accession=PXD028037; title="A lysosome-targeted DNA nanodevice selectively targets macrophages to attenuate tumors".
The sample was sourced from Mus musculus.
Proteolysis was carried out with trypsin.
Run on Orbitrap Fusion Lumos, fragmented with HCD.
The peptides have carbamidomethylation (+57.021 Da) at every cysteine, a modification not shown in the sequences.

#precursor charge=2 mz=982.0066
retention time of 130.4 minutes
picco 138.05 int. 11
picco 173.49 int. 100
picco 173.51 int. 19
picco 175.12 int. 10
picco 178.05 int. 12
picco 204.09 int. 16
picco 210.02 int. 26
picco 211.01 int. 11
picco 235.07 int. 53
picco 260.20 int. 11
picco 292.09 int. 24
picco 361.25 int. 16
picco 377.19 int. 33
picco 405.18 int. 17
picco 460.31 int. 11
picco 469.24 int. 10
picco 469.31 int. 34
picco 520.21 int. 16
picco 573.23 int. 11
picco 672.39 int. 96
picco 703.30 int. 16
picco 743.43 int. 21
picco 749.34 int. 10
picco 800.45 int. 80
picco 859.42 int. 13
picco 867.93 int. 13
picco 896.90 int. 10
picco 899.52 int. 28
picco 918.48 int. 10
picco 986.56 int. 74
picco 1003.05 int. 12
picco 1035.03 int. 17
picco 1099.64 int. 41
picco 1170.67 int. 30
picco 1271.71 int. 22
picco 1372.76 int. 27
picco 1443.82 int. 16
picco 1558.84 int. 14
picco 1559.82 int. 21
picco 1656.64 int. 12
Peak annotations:
m/z 235.07: b2+
m/z 260.20: y2+
m/z 292.09: b3+
m/z 361.25: y3+
m/z 377.19: a4+
m/z 405.18: b4+
m/z 460.31: y4+
m/z 520.21: b5+
m/z 573.23: b6-H2O+
m/z 672.39: y6+
m/z 743.43: y7+
m/z 800.45: y8+
m/z 899.52: y9+
m/z 986.56: y10+
m/z 1099.64: y11+
m/z 1170.67: y12+
m/z 1271.71: y13+
m/z 1372.76: y14+
m/z 1443.82: y15+
m/z 1558.84: y16+
Suggested sequence: M[Oxidation]SGIDATTALSVGAPDVTLK, confident, 99%
Modified residues: oxidation on M1
Calculated mass: 1961.9980 Da
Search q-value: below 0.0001
Protein match: AHNAK nucleoprotein (Ahnak, E9Q616)
Order taken from the database: M1-S2, P15-D16, L19-K20